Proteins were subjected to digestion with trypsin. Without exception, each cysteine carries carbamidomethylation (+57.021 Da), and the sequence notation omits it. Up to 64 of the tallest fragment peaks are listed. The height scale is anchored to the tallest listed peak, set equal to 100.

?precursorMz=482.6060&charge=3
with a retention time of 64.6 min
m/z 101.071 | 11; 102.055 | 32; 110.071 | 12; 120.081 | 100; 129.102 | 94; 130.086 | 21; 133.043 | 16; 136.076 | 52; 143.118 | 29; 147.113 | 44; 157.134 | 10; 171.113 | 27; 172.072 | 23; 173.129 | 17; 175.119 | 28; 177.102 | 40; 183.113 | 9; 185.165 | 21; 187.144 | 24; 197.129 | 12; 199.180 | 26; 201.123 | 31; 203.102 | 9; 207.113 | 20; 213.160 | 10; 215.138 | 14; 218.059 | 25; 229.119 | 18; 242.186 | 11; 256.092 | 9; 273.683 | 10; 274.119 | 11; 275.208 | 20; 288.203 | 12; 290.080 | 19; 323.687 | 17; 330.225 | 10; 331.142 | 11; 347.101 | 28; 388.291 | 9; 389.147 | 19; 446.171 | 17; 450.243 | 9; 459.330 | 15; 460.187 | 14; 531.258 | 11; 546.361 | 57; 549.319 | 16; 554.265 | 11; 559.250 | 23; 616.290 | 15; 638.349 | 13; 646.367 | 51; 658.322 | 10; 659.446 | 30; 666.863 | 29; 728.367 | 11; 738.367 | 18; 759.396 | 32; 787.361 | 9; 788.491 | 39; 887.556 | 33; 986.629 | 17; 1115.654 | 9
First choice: LGCEVVEISALKK (prob. 99%)
Mods: only the fixed ones
Molecular formula: C63H112N16O20S
Monoisotopic mass: 1444.7960 Da
Precursor error: +0.2 ppm
Explained intensity: 48%
Bond coverage: 12 of 12
Measured neutral mass: 1444.796 Da
Order not fixed by the main ion series: none
Marked peaks:
y1	147.11
y2	275.21
y3	388.29
y4	459.33
y5	546.36
y5++	273.68
y6	659.45
y6++	330.23
y7	788.49
y8	887.56
y9	986.63
y10	1115.65
y11++	638.35
y12++	666.86
b2	171.11
b3	331.14
b4	460.19
b5	559.25
b6	658.32
b7	787.36
y1-H2O	129.10
y1-NH3	130.09
a2	143.12
a5	531.26
internal GCE	347.10
internal CEV	389.15
internal GCEV	446.17
immonium E	102.06
immonium C(cam)	133.04